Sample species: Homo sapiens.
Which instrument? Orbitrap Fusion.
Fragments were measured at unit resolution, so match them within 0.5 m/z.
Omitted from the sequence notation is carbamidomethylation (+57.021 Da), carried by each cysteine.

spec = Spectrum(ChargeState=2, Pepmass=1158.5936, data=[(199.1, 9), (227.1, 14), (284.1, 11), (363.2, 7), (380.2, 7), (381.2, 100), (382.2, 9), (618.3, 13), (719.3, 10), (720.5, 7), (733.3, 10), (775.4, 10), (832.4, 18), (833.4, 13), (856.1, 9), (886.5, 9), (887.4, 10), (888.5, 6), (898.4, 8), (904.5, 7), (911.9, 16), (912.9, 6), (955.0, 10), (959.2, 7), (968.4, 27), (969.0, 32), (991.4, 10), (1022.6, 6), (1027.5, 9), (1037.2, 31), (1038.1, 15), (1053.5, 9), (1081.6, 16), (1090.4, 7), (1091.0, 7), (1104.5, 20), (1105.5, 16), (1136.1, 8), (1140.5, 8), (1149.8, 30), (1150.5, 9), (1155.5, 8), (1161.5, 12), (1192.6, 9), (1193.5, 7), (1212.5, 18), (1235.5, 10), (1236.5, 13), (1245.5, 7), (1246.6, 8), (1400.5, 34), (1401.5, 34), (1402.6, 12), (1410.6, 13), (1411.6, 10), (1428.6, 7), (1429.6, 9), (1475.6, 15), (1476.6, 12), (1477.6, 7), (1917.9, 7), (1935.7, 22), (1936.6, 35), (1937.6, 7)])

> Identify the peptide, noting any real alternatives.
K(+8)K(+8)DDDDEEIGGPK(+8)EELIPEK(+8) (0.99)

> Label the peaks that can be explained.
381.2 y3
969.0 b17²⁺
1149.8 parent-H2O²⁺
1104.5 b9
1212.5 y11
1105.5 b9+i
911.9 b16²⁺
618.3 b5
1161.5 b10
284.1 y2
991.4 b8
733.3 b6
382.2 y3+i
1155.5 y10
898.4 y16-H2O²⁺
1917.9 b17-H2O
1090.4 y19²⁺
363.2 y3-H2O
1022.6 y18²⁺

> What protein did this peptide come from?
N-alpha-acetyltransferase 15, NatA auxiliary subunit (NAA15, Q9BXJ9), residues 627 to 646.

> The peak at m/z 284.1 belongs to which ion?
The ion y2 gives the peak at m/z 284.1; it corresponds to the last 2 residues (EK), charge 1+.

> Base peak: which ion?
Ion y3 is the peak at m/z 381.2: the last 3 residues (PEK), charge 1+.

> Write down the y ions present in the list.
y2, y3, y10, y11, y18 and y19.